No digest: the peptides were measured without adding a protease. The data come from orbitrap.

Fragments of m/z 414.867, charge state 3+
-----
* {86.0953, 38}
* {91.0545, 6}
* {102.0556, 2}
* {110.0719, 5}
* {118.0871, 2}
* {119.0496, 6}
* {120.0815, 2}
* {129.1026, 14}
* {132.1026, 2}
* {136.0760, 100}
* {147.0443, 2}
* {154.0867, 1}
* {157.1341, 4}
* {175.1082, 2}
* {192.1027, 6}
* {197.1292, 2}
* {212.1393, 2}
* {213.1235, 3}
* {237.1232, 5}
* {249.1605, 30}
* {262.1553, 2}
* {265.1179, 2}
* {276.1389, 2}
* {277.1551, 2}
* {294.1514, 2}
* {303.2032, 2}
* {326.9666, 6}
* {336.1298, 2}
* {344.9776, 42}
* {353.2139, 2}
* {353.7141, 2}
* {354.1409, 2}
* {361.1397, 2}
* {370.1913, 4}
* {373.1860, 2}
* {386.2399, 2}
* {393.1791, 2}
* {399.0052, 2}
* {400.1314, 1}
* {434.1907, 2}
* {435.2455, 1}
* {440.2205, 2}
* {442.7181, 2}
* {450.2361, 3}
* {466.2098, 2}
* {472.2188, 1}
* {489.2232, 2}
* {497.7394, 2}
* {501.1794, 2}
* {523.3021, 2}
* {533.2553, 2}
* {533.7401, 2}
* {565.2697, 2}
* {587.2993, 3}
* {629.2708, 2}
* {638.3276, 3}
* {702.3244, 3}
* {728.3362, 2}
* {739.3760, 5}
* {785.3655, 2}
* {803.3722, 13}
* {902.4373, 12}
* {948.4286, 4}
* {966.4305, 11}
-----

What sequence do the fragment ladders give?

Precursor: m/z 414.867; charge: 3+; neutral mass: 1241.579 Da.

y series, read from the C-terminus, beginning at water plus a proton (19.018):
y1 118.0871: +99.0693 = V
y2 175.1082: +57.0211 = G
y3 303.2032: +128.0950 = K
y4 450.2361: +147.0329 = M(+15.99)
y5 587.2993: +137.0632 = H
y6 702.3244: +115.0251 = D
y7 803.3722: +101.0478 = T
y8 966.4305: +163.0583 = Y
Step from the last y ion to MH+: 276.16 = a gap consistent with L/I + Y

Take a proton (1.007) as the start and read the b series from the N-terminus:
b2 277.1551: +276.1478 = a gap consistent with L/I + Y
b3 440.2205: +163.0654 = Y

Reading, N- to C-terminus: <276.1478>YTDHM[Oxidation]KGV (unresolved stretches are given as masses).

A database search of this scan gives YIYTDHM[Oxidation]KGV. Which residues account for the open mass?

YI weighs 276.147, for the gap of 276.1478.
Total: 1241.575 Da calculated, 1241.579 Da from the precursor.

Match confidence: 99%
Explained peaks:
y_1+: 118.0871
y_2+: 175.1082
y_3+: 303.2032
y_4+: 450.2361
y_5+: 587.2993
y_5++: 294.1514
y_6+: 702.3244
y_7+: 803.3722
y_8+: 966.4305
b_2+: 277.1551
b_3+: 440.2205
y_4-CH4SO+: 386.2399
y_5-CH4SO+: 523.3021
y_5-CH4SO++: 262.1553
y_6-CH4SO+: 638.3276
y_7-CH4SO+: 739.3760
y_7-H2O+: 785.3655
y_7-H2O++: 393.1791
y_8-CH4SO+: 902.4373
y_8-H2O+: 948.4286
a_2+: 249.1605
int YT-CO: 237.1232
int YT: 265.1179
int M[Oxidation]K: 276.1389
int TDH-H2O: 336.1298
int TDH: 354.1409
int DHM[Oxidation]: 400.1314
int TDHM[Oxidation]: 501.1794
imm L/I: 86.0953
imm H: 110.0719
imm Y: 136.0760